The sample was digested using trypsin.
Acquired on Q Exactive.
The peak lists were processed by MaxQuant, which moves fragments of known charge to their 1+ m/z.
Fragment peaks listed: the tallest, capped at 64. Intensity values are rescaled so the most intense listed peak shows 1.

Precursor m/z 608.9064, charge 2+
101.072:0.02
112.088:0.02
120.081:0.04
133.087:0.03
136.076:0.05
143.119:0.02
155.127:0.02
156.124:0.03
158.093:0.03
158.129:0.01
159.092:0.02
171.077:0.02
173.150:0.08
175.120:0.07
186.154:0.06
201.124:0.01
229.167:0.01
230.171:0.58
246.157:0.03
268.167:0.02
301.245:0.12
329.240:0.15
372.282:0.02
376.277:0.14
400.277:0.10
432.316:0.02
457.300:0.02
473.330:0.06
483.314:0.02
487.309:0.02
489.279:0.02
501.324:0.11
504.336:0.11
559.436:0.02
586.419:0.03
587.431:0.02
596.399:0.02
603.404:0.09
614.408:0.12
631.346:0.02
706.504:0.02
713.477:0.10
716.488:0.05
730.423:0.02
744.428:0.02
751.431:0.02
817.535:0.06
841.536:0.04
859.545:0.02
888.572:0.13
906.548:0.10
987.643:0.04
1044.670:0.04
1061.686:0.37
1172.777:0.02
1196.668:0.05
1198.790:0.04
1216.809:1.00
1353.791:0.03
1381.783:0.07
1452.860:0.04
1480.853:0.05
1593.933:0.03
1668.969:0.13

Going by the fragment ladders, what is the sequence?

The 2+ precursor ion, m/z 608.9064, has neutral mass 1215.798 Da.

The y series is read from the C-terminus and starts from water plus a proton (19.018):
y1 376.277: +357.259 = K(+229.16)
y2 504.336: +128.059 = Q
y3 603.404: +99.068 = V
y4 716.488: +113.084 = L/I
y5 817.535: +101.047 = T
y6 888.572: +71.037 = A
Remainder from the last y ion to MH+: 328.23 = V with the terminal +229.16

b series from the N-terminal end, starting value H+ (1.007):
b1 329.240: +328.233 = V with the terminal +229.16
b2 400.277: +71.037 = A
b3 501.324: +101.047 = T
b4 614.408: +113.084 = L/I
b5 713.477: +99.069 = V
b6 841.536: +128.059 = Q
What remains between the final b ion and the whole peptide (MH+, less water)? 357.26 = K(+229.16)

Match = [TMT6plex]-VATLVQK[TMT6plex], mass (calc.) = 1215.796 Da. The mass differences alone cannot distinguish L from I.

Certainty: very strong, 99%
Fragment matches: 1216.81 p, 230.17 cleaved tag, 329.24 b1, 376.28 y1, 888.57 y6, 301.25 a1, 614.41 b4, 504.34 y2, 501.32 b3, 713.48 b5, 400.28 b2, 603.40 y3, 817.54 y5, 473.33 a3, 716.49 y4, 841.54 b6, 596.40 b4-H2O, 487.31 y2-NH3, 372.28 a2, 101.07 immonium Q, 483.31 b3-H2O